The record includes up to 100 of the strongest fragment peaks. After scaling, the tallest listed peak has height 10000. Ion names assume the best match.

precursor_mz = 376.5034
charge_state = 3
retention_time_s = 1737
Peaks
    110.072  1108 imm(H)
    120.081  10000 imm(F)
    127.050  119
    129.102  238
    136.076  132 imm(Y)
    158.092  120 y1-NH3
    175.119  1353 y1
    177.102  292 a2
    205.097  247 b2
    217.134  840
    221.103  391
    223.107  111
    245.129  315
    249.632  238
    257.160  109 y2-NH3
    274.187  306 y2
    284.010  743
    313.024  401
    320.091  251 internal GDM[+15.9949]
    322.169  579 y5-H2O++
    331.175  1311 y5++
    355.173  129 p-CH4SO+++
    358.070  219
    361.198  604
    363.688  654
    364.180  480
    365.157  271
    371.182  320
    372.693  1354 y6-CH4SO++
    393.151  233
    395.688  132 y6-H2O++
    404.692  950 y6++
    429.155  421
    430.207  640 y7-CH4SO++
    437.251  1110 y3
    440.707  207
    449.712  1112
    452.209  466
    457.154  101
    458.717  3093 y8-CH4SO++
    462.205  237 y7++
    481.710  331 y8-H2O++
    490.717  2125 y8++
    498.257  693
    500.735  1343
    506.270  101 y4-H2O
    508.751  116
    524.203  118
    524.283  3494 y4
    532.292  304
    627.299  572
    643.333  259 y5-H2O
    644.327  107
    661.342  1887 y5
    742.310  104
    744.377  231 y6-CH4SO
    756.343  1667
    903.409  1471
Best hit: FGDM[+15.9949]HSYVR (secure)
Mods: oxidation on M4 | Formula: C49H70N14O15S | Precursor mass error: +1.6 ppm | Bonds covered: 8 of 8 | Protein match: Tribbles homolog 1 (TRIB1, Q96RU8) | Protein's organism: Homo sapiens

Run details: Derived from Homo sapiens. Fragment ions were generated by HCD.